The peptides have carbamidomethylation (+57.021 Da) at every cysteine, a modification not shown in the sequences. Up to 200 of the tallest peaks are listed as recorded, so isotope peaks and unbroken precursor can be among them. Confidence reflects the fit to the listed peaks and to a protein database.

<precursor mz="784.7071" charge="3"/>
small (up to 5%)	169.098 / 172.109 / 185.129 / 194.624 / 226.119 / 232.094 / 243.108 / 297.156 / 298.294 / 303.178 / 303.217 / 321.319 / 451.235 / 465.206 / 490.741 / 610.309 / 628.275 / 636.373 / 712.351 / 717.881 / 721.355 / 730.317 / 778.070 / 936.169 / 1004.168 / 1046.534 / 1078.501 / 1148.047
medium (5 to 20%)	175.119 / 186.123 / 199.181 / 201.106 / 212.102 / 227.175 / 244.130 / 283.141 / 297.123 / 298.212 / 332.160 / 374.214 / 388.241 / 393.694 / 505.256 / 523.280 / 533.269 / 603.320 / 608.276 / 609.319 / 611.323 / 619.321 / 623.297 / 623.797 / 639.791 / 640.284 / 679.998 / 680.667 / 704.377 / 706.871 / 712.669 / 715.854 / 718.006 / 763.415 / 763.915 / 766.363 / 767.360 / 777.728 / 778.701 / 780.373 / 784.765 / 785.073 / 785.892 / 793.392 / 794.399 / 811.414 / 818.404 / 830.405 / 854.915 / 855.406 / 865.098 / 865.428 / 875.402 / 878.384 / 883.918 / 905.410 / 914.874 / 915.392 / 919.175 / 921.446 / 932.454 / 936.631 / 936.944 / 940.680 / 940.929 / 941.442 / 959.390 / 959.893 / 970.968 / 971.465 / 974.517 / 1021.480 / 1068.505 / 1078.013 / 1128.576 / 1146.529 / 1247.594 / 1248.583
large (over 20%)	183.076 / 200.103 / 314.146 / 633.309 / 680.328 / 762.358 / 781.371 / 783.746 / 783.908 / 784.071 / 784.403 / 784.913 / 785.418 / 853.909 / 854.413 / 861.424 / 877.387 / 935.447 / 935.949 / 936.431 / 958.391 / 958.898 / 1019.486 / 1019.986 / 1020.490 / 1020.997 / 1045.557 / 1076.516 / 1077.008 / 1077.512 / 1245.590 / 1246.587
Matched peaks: y(1) (175.119); y(3) (303.178); y(4) (374.214); y(5) (505.256); y(7) (633.309); y(8) (762.358); y(9) (877.387); y(13) (1245.590); y(13)²⁺ (623.297); y(15)²⁺ (715.854); y(16)²⁺ (780.373); y(17)²⁺ (853.909); y(18)²⁺ (935.447); y(19)²⁺ (970.968); y(20)²⁺ (1019.486); y(20)³⁺ (679.998); y(21)²⁺ (1076.516); y(21)³⁺ (718.006); b(2) (200.103); b(3) (314.146); b(2)-NH3 (183.076); b(3)-NH3 (297.123); b(5)-NH3 (465.206); b(6)-NH3 (628.275); a(2) (172.109); p-NH3³⁺ (778.701); int. PA (169.098); int. GK (186.123); int. NP (212.102); int. QN (243.108); int. NPA (283.141); int. PAY (332.160); b(2)+i (201.106); y(13)²⁺+i (623.797); y(20)³⁺+i (680.328); y(20)³⁺+2i (680.667); y(17)²⁺+i (854.413); y(17)²⁺+2i (854.915); y(9)+i (878.384); y(18)²⁺+i (935.949); y(19)²⁺+i (971.465); y(20)²⁺+i (1019.986); y(20)²⁺+2i (1020.490); y(20)²⁺+3i (1020.997); y(13)+i (1246.587); y(13)+2i (1247.594)
Rank 1: AQNPAYFEGKPASLDEGAMAGAR isolated at M+1 0.90
Molecular formula: C101H155N29O34S
Calculated monoisotopic mass: 2350.1012 Da
Matched intensity: 45%
Bonds covered: 15 of 22
Protein: IQ motif and SEC7 domain-containing protein 2 (IQSEC2, Q5JU85)
Location: 400-422
Taxon: Homo sapiens
Precursor neutral mass: 2351.099 Da (M+1 peak)

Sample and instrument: The sample was obtained from Homo sapiens. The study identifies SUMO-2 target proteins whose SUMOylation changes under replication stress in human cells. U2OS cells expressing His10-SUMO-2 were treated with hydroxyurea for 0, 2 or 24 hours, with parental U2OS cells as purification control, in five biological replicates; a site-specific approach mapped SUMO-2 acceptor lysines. Recorded for this sample: strain: U2OS; treatment: hydroxyurea; time: 2 h; extract: His10-SUMO-2 conjugate purification (denaturing). Proteins were cut into peptides with trypsin. MS2 fragmentation method: HCD.